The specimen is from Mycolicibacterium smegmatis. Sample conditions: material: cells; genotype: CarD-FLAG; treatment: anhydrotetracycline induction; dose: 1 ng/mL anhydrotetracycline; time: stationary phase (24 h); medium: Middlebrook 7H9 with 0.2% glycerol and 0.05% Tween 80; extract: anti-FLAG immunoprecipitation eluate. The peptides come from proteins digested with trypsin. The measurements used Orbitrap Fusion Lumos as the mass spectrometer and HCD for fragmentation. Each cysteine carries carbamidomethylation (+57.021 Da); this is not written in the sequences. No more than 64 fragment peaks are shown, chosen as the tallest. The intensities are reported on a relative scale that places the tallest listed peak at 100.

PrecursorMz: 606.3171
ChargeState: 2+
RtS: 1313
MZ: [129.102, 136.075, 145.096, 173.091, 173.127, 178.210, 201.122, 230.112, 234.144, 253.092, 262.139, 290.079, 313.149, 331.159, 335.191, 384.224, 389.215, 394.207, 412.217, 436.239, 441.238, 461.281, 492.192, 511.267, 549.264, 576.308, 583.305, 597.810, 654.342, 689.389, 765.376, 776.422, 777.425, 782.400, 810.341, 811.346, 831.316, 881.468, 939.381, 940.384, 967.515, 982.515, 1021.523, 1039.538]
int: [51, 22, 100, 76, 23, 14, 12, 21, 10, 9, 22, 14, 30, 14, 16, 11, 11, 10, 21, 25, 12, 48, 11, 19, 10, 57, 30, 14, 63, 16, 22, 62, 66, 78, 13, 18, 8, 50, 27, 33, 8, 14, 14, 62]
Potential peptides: {"TAGTVQAFTTSK": 0.99}
Modifications: none; Error: +0.2 ppm; Matched intensity: 60%; Neutral mass: 1210.620 Da
Peak assignments: 234.14 y2 | 335.19 y3 | 436.24 y4 | 583.31 y5 | 654.34 y6 | 782.40 y7 | 881.47 y8 | 441.24 y8 2+ | 982.52 y9 | 1039.54 y10 | 173.09 b2 | 230.11 b3 | 331.16 b4 | 129.10 y1-H2O | 765.38 y7-NH3 | 1021.52 y10-H2O | 511.27 y10-H2O 2+ | 313.15 b4-H2O | 412.22 b5-H2O | 145.10 a2 | 173.13 internal TV-CO | 201.12 internal TV
Probably co-isolated: KGDTFTCEVSIDGTKR [z=3] - 461.28 y4 | 549.26 b5 | 576.31 y5 | 689.39 y6 | 776.42 y7 | 810.34 b7 | 939.38 b8